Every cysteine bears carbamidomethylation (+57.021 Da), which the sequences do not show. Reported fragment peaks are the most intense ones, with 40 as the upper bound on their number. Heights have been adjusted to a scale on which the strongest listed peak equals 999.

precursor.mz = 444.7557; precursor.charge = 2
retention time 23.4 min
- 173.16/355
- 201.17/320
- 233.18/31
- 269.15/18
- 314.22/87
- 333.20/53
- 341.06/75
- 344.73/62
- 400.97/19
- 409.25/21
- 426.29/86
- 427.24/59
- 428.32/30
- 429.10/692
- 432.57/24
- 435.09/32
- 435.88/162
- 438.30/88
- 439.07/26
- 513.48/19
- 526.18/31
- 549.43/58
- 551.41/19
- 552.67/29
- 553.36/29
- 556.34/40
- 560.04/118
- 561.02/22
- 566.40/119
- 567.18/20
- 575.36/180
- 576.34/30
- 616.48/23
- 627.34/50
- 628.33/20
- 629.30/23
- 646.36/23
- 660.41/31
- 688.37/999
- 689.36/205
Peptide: SLLELGEK
Confidence in the match: high
Other contenders: none
Chemical formula: C39H69N9O14
Mass error: +0.5 ppm
Bonds covered: 3 of 7
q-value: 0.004
Source protein: Spectrin alpha chain, non-erythrocytic 1 (SPTAN1, A0A3Q2LB26)
Protein's organism: Equus caballus
Neutral mass: 887.497 Da
Residues the ladder does not order: S1-L2, E4-L5, G6-K8
Fragment annotation:
- a2, 173.16
- b2, 201.17
- b3, 314.22
- y3, 333.20
- y6^2, 344.73
- precursor-H2O^2, 435.88
- b5, 556.34
- y5, 575.36
- y5 isotope, 576.34
- y6, 688.37
- y6 isotope, 689.36

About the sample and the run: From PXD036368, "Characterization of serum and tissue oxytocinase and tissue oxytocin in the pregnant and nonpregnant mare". The biological material was derived from Equus caballus. Proteolysis was carried out with trypsin. The instrument was Orbitrap Fusion. Fragment m/z values are accurate only to about 0.5.